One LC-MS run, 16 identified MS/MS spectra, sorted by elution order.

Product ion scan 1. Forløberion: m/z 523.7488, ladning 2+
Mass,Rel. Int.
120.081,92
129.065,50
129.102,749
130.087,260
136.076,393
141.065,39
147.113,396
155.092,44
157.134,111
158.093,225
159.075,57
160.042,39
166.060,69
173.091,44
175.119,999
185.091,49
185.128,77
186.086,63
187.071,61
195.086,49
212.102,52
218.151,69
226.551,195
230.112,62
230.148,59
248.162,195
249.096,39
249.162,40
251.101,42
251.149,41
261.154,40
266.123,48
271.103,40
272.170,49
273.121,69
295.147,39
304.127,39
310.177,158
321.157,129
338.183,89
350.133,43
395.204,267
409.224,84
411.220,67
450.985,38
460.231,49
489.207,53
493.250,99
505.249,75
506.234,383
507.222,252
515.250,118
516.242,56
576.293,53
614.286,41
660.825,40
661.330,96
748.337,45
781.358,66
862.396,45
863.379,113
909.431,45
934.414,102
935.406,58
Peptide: HQDFAEATK
Probability: 98%
Mods: none
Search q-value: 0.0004
Measured neutral mass: 1045.483 Da
Explained peaks: 147.113 = y1, 248.162 = y2, 781.358 = y7, 909.431 = y8, 266.123 = b2, 129.102 = y1-H2O, 130.087 = y1-NH3, 230.148 = y2-H2O, 249.096 = b2-NH3, 120.081 = immonium F

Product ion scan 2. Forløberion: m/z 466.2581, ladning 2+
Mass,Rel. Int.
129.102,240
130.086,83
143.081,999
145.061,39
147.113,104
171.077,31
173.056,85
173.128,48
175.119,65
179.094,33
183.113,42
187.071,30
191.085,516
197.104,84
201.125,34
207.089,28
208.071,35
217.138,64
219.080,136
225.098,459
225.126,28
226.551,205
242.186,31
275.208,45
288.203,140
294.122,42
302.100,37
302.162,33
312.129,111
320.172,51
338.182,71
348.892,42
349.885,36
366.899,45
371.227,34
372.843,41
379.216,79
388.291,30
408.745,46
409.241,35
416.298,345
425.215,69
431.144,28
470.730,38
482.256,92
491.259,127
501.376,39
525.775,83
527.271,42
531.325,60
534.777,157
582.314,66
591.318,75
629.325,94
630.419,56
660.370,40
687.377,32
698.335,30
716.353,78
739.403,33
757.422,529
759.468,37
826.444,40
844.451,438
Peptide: DGEELLKK
Probability: 90%
Mods: none
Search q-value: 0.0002
Measured neutral mass: 930.502 Da
Explained peaks: 147.113 = y1, 275.208 = y2, 388.291 = y3, 501.376 = y4, 630.419 = y5, 759.468 = y6, 408.745 = y7^2, 173.056 = b2, 302.100 = b3, 431.144 = b4, 129.102 = y1-H2O, 130.086 = y1-NH3, 371.227 = y6-H2O^2, 145.061 = a2
Further peaks fit a co-eluting peptide: SMISHSPEDLRK (3+, m/z 467.24): 219.080 = b2, 416.298 = y3, 531.325 = y4, 660.370 = y5, 757.422 = y6, 844.451 = y7

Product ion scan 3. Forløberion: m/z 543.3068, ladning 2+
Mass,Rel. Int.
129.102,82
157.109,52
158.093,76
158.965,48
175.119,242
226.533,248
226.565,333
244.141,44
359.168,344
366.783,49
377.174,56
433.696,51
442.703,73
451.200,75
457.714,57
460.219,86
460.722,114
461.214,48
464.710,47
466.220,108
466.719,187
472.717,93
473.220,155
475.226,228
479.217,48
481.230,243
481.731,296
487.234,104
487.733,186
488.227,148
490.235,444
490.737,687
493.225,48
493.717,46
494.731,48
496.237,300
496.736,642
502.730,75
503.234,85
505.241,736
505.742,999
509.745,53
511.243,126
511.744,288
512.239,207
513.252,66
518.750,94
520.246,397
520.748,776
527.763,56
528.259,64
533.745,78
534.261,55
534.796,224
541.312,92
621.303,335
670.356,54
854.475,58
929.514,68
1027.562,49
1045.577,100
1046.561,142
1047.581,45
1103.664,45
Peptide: RLVGDELAGR
Probability: 90%
Mods: none
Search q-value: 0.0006
Measured neutral mass: 1084.599 Da
Explained peaks: 175.119 = y1, 929.514 = y9, 541.312 = b5, 670.356 = b6, 854.475 = b8, 157.109 = y1-H2O, 158.093 = y1-NH3, 534.796 = parent-NH3^2

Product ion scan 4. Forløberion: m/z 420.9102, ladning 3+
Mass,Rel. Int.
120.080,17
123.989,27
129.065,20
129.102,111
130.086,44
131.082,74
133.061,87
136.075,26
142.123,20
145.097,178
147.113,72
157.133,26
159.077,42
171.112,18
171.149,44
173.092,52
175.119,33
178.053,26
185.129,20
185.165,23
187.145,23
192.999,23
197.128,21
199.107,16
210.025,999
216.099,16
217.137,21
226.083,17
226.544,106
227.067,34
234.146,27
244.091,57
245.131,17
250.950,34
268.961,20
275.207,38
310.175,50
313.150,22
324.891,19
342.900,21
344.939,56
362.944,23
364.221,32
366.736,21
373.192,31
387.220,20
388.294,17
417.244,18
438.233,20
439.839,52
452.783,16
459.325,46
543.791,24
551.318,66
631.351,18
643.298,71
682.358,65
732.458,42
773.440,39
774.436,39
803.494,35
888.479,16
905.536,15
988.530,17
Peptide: DQLTASSVAIKK
Probability: 90%
Mods: none
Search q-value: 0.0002
Measured neutral mass: 1259.709 Da
Explained peaks: 147.113 = y1, 275.207 = y2, 388.294 = y3, 459.325 = y4, 732.458 = y7, 366.736 = y7^2, 803.494 = y8, 452.783 = y9^2, 244.091 = b2, 129.102 = y1-H2O, 130.086 = y1-NH3, 226.083 = b2-H2O, 227.067 = b2-NH3, 216.099 = a2

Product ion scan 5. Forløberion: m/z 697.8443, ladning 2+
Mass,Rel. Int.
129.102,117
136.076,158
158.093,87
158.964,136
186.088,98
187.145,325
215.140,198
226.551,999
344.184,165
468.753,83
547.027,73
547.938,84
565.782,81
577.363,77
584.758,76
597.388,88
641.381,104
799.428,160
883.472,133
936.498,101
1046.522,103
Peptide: NAYYNQAAPVQR
Probability: 90%
Mods: none
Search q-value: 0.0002
Measured neutral mass: 1393.674 Da
Explained peaks: 641.381 = y6, 883.472 = y8, 1046.522 = y9, 186.088 = b2, 158.093 = a2, 136.076 = immonium Y

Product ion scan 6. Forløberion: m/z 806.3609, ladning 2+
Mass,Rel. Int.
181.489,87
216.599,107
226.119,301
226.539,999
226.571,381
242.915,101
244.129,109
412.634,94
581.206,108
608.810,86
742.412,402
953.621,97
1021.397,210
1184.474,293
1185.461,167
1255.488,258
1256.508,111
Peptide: ATALAYTDADEDAER
Probability: 90%
Mods: none
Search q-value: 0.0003
Measured neutral mass: 1610.707 Da
Explained peaks: 1021.397 = y9, 1184.474 = y10, 1255.488 = y11, 244.129 = b3, 226.119 = b3-H2O

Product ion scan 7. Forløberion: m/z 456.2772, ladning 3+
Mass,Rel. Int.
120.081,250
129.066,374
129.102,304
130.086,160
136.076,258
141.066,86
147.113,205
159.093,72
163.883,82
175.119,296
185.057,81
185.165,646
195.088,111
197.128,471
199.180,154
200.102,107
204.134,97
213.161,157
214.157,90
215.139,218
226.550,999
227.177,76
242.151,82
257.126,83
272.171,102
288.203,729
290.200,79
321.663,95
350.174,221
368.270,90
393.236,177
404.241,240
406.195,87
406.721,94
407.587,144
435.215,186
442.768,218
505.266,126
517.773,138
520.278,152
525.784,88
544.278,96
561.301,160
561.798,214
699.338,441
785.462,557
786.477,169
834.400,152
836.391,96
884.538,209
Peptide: GAQLLVGGTRLPGK
Probability: 90%
Mods: none
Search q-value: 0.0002
Measured neutral mass: 1365.810 Da
Explained peaks: 147.113 = y1, 204.134 = y2, 785.462 = y8, 393.236 = y8^2, 884.538 = y9, 442.768 = y9^2, 129.066 = b2, 257.126 = b3, 129.102 = y1-H2O, 130.086 = y1-NH3

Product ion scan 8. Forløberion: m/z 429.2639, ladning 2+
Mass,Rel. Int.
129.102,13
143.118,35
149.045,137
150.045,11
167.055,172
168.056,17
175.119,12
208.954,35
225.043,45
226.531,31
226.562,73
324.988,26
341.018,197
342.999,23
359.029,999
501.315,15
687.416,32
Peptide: GLSVNLVR
Probability: 90%
Mods: none
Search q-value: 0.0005
Measured neutral mass: 856.513 Da
Explained peaks: 175.119 = y1, 501.315 = y4, 687.416 = y6, 143.118 = a2

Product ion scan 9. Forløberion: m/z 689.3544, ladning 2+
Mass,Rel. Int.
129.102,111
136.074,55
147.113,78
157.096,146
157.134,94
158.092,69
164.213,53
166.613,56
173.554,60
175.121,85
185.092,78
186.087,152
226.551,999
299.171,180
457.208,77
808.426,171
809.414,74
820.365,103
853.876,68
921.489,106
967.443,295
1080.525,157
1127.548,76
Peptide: SPSNAIGYLDNVK
Probability: 90%
Mods: none
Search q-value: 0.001
Measured neutral mass: 1376.694 Da
Explained peaks: 147.113 = y1, 808.426 = y7, 921.489 = y8, 185.092 = b2, 457.208 = b5, 129.102 = y1-H2O, 157.096 = a2, 299.171 = int(NAI), 136.074 = immonium Y

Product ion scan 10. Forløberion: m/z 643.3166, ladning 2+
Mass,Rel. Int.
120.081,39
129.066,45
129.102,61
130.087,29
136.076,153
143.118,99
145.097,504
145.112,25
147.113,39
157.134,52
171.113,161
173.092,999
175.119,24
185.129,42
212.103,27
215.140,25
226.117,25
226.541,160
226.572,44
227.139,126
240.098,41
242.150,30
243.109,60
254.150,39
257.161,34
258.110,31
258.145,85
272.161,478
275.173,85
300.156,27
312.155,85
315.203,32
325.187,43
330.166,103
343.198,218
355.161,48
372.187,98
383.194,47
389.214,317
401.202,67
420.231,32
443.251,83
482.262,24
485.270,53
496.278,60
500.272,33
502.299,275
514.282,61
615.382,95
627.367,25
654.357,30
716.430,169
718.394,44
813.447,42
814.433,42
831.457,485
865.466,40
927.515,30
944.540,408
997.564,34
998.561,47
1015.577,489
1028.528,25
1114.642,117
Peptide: EQYFANIC[+57.0215]LK
Probability: 90%
Mods: carbamidomethylation on C8
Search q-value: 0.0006
Measured neutral mass: 1284.619 Da
Explained peaks: 147.113 = y1, 420.231 = y3, 718.394 = y6, 865.466 = y7, 1028.528 = y8, 258.110 = b2, 129.102 = y1-H2O, 130.087 = y1-NH3, 240.098 = b2-H2O, 120.081 = immonium F, 136.076 = immonium Y

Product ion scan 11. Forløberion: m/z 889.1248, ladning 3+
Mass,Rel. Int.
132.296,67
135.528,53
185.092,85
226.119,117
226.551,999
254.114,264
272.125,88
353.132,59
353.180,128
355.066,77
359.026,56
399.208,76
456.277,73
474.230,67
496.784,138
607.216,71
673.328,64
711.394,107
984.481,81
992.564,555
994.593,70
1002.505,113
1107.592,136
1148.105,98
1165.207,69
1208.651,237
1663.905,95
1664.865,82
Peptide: SPSVPQFTSAPSASITDPALAQLHSR
Probability: 90%
Mods: none
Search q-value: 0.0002
Measured neutral mass: 2664.353 Da
Explained peaks: 399.208 = y3, 711.394 = y6, 992.564 = y9, 496.784 = y9^2, 1107.592 = y10, 1208.651 = y11, 1663.905 = y16, 1148.105 = y22^2, 185.092 = b2, 272.125 = b3, 1002.505 = b10, 254.114 = b3-H2O, 353.180 = b4-H2O, 984.481 = b10-H2O, 226.119 = int(PQ)

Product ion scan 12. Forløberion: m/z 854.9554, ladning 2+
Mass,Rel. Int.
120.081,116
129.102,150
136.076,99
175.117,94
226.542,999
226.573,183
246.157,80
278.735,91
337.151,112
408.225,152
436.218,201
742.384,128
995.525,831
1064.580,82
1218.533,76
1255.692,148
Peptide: EPAGVFLPGVPANVDAR
Probability: 90%
Mods: none
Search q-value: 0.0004
Measured neutral mass: 1707.896 Da
Explained peaks: 175.117 = y1, 246.157 = y2, 742.384 = y7, 995.525 = y10, 1255.692 = y12, 1064.580 = b11, 337.151 = b4-H2O, 436.218 = b5-H2O, 120.081 = immonium F

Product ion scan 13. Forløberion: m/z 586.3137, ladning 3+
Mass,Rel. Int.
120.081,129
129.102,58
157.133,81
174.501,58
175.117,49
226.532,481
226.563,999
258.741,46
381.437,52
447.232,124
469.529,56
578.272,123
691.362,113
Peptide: ALENELSPLVIMASNR
Probability: 90%
Mods: none
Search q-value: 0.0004
Measured neutral mass: 1755.919 Da
Explained peaks: 175.117 = y1, 447.232 = y4, 578.272 = y5, 691.362 = y6, 157.133 = a2

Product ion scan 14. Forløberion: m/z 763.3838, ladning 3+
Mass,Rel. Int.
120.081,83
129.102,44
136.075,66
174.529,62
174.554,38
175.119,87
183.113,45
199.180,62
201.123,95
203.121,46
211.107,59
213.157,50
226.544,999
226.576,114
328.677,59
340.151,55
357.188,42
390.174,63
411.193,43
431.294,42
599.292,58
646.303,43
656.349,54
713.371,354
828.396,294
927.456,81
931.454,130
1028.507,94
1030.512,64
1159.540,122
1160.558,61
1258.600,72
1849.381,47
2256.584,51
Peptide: EVEALGFNAVVMTVDGPVNGNR
Probability: 90%
Mods: none
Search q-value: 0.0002
Measured neutral mass: 2287.130 Da
Explained peaks: 175.119 = y1, 656.349 = y6, 328.677 = y6^2, 713.371 = y7, 357.188 = y7^2, 828.396 = y8, 927.456 = y9, 1028.507 = y10, 1159.540 = y11, 1258.600 = y12, 599.292 = b6, 931.454 = b9, 1030.512 = b10, 211.107 = b2-H2O, 340.151 = b3-H2O, 411.193 = b4-H2O, 201.123 = a2, 390.174 = int(GFNA), 120.081 = immonium F

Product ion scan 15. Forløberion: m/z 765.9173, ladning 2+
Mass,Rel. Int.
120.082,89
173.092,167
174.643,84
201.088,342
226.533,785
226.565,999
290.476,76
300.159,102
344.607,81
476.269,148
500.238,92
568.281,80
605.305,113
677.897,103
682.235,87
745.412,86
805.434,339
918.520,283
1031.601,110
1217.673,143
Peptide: AELDALLSIEELSK
Probability: 99%
Mods: none
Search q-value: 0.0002
Measured neutral mass: 1529.820 Da
Explained peaks: 476.269 = y4, 805.434 = y7, 918.520 = y8, 1031.601 = y9, 1217.673 = y11, 201.088 = b2, 500.238 = b5, 173.092 = a2, 300.159 = int(LDA)

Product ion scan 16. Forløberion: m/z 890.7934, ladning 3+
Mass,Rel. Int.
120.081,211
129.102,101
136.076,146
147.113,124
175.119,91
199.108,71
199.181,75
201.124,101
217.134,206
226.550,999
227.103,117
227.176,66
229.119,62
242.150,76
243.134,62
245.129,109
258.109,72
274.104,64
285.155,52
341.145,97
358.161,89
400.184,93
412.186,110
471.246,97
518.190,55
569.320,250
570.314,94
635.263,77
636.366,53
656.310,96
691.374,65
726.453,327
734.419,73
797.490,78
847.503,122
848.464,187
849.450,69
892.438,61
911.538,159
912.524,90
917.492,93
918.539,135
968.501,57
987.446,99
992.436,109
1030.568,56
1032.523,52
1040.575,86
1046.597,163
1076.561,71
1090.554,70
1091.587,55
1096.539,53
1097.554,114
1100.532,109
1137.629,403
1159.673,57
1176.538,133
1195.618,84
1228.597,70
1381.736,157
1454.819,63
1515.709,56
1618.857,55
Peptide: TGDFDVIEDLALPFPENAPGNVLVK
Probability: 90%
Mods: none
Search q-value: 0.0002
Measured neutral mass: 2669.358 Da
Explained peaks: 147.113 = y1, 726.453 = y7, 797.490 = y8, 911.538 = y9, 1040.575 = y10, 1137.629 = y11, 569.320 = y11^2, 1381.736 = y13, 691.374 = y13^2, 274.104 = b3, 635.263 = b6, 992.436 = b9, 1176.538 = b11, 129.102 = y1-H2O, 518.190 = b5-H2O, 1515.709 = b14-H2O, 341.145 = int(PEN), 358.161 = int(IED), 412.186 = int(PENA), 471.246 = int(IEDL), 656.310 = int(PFPENA), 120.081 = immonium F

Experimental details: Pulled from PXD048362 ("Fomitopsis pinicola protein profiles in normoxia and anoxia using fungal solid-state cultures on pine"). The material is from Fomitopsis pinicola. Proteins run briefly into SDS-PAGE, excised as a single band, trypsin digested; peptides analysed by LC-MS/MS on an Orbitrap (Q-Exactive HF / Exploris 480). The proteins underwent trypsin digestion. Instrument used: Orbitrap Exploris 480.